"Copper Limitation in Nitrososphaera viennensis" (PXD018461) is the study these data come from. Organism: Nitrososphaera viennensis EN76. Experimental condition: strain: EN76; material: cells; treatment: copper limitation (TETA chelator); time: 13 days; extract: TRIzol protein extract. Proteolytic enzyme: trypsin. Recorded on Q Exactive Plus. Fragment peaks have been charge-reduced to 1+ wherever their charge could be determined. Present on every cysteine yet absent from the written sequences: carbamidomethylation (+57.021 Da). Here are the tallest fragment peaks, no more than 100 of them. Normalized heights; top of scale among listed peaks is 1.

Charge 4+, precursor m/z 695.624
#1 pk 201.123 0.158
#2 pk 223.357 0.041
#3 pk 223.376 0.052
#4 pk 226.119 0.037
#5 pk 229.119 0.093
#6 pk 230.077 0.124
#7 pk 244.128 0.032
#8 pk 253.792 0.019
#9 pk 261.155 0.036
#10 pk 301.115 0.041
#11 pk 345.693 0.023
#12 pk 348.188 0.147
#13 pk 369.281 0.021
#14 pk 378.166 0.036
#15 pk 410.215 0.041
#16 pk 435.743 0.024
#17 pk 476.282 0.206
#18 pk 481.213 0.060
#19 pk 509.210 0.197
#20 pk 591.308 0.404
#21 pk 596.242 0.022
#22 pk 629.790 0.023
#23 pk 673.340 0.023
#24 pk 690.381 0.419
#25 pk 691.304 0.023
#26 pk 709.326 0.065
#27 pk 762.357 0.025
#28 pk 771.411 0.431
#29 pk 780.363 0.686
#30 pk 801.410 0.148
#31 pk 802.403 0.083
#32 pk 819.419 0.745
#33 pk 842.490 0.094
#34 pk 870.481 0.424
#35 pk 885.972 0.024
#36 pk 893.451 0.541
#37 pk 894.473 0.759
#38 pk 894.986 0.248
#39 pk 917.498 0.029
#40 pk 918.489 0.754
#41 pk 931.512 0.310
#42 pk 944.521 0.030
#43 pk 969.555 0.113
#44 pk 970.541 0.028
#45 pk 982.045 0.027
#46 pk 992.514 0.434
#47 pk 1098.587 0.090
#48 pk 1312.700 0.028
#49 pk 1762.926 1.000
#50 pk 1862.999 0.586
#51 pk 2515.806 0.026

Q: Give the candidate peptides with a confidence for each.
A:
- DGGAAHSLALVPLRSPYGVVEVDKSNK (confidence 99%)

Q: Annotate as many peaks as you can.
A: 1762.926 [b18+], 918.489 [y8+], 819.419 [y7+], 780.363 [b9+], 893.451 [b10+], 992.514 [b11+], 690.381 [y6+], 591.308 [y5+], 476.282 [y4+], 509.210 [b6+], 201.123 [int. SL], 801.410 [y7-H2O+], 348.188 [y3+], 230.077 [b3+], 229.119 [int. VE], 802.403 [y7-NH3+], 709.326 [b8+], 481.213 [a6+], 301.115 [b4+], 410.215 [y7++], 261.155 [y2+], 244.128 [y2-NH3+], 762.357 [b9-H2O+], 885.972 [y16-NH3++], 345.693 [y6++], 596.242 [b7+]

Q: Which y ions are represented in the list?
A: y2, y3, y4, y5, y6, y7 and y8.

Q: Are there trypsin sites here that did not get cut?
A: The peptide has 2, after R14 and K24.

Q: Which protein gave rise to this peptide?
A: Putative nucleotidyl transferase (NVIE_004920, A0A060HN88), residues 133 to 159.

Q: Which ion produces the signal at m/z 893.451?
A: What appears at m/z 893.451 is b10+, namely the first 10 residues (DGGAAHSLAL), charge 1+.